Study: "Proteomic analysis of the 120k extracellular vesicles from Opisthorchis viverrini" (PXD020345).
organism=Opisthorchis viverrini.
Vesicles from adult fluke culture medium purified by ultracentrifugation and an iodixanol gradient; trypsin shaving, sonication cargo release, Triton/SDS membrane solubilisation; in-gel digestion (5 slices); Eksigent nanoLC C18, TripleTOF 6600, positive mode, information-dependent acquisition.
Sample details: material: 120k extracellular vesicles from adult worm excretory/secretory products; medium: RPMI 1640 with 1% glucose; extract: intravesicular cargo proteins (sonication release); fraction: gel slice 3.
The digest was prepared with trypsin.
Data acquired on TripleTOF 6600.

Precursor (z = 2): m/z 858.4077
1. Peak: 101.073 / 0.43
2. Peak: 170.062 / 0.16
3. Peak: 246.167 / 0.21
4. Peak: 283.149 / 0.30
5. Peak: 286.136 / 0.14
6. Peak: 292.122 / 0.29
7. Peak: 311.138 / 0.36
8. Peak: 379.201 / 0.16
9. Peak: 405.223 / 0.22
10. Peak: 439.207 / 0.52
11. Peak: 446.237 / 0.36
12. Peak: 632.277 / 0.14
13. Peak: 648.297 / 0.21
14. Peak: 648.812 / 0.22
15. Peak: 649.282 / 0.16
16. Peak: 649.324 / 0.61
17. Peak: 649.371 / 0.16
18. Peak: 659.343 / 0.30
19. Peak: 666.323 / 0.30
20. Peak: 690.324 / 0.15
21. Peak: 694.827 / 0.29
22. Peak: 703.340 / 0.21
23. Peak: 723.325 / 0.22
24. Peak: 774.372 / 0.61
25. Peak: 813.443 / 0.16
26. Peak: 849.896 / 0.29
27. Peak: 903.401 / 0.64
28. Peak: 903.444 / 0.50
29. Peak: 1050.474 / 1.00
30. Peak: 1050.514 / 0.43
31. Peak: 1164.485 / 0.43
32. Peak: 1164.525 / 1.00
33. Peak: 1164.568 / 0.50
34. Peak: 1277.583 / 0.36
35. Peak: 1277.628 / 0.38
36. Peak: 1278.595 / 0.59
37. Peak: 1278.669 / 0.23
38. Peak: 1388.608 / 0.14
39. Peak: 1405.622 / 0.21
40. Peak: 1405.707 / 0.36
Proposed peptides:
1. FYQLNFEDNVEAAR (secure, 99%)
PTMs: none | Theoretical neutral mass: 1714.7951 Da | Error: +3.3 ppm | Matched intensity: 54% | Bonds covered: 8 of 13 | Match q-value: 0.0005 | Neutral mass: 1714.801 Da | Order taken from the database: F1-Y2, N9-V10, E11-R14
Ions assigned:
1. Peak: 101.073 / 0.43 [Imm-Q]
2. Peak: 170.062 / 0.16 [unknown]
3. Peak: 246.167 / 0.21 [unknown]
4. Peak: 283.149 / 0.30 [a2+]
5. Peak: 286.136 / 0.14 [unknown]
6. Peak: 292.122 / 0.29 [unknown]
7. Peak: 311.138 / 0.36 [b2+]
8. Peak: 379.201 / 0.16 [unknown]
9. Peak: 405.223 / 0.22 [unknown]
10. Peak: 439.207 / 0.52 [b3+]
11. Peak: 446.237 / 0.36 [y4+]
12. Peak: 632.277 / 0.14 [unknown]
13. Peak: 648.297 / 0.21 [b5-H2O+]
14. Peak: 648.812 / 0.22 [unknown]
15. Peak: 649.282 / 0.16 [b5-NH3+]
16. Peak: 649.324 / 0.61 [unknown]
17. Peak: 649.371 / 0.16 [unknown]
18. Peak: 659.343 / 0.30 [y6+]
19. Peak: 666.323 / 0.30 [b5+]
20. Peak: 690.324 / 0.15 [unknown]
21. Peak: 694.827 / 0.29 [y12-NH3++]
22. Peak: 703.340 / 0.21 [y12++]
23. Peak: 723.325 / 0.22 [unknown]
24. Peak: 774.372 / 0.61 [y7+]
25. Peak: 813.443 / 0.16 [unknown]
26. Peak: 849.896 / 0.29 [prec-NH3++]
27. Peak: 903.401 / 0.64 [y8+]
28. Peak: 903.444 / 0.50 [unknown]
29. Peak: 1050.474 / 1.00 [y9+]
30. Peak: 1050.514 / 0.43 [unknown]
31. Peak: 1164.485 / 0.43 [unknown]
32. Peak: 1164.525 / 1.00 [y10+]
33. Peak: 1164.568 / 0.50 [unknown]
34. Peak: 1277.583 / 0.36 [unknown]
35. Peak: 1277.628 / 0.38 [y11+]
36. Peak: 1278.595 / 0.59 [unknown]
37. Peak: 1278.669 / 0.23 [unknown]
38. Peak: 1388.608 / 0.14 [y12-NH3+]
39. Peak: 1405.622 / 0.21 [unknown]
40. Peak: 1405.707 / 0.36 [unknown]